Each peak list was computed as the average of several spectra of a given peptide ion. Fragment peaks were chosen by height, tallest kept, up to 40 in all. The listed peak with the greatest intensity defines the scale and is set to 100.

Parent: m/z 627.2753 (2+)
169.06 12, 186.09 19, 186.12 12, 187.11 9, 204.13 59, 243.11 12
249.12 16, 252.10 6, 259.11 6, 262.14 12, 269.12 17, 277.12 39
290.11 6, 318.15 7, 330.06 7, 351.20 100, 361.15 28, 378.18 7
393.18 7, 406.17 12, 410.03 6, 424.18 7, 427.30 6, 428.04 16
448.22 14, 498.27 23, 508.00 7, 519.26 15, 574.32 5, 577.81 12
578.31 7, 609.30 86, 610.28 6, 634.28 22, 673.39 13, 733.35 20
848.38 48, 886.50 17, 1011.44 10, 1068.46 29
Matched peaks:
- 262.14: y2
- 448.22: y3
- 519.26: y4
- 634.28: y5
- 733.35: y6
- 848.38: y7
- 1011.44: y8
- 1068.46: y9
- 186.09: b2
- 243.11: b3
- 406.17: b4
- 169.06: b2-NH3
- 378.18: a4
Assignment: ANGYDVDAWDK - 0.99
Mods: none | Elemental formula: C55H76N14O20 | Backbone bonds with an ion: 8 of 10 | From protein: Tellurite methyltransferase (tehB, P25397) | Position in protein: 50-60 | Species: Escherichia coli | Order not fixed by the main ion series: A1-N2, D10-K11

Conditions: The analysed material came from Escherichia coli. Ion dissociation was performed by HCD.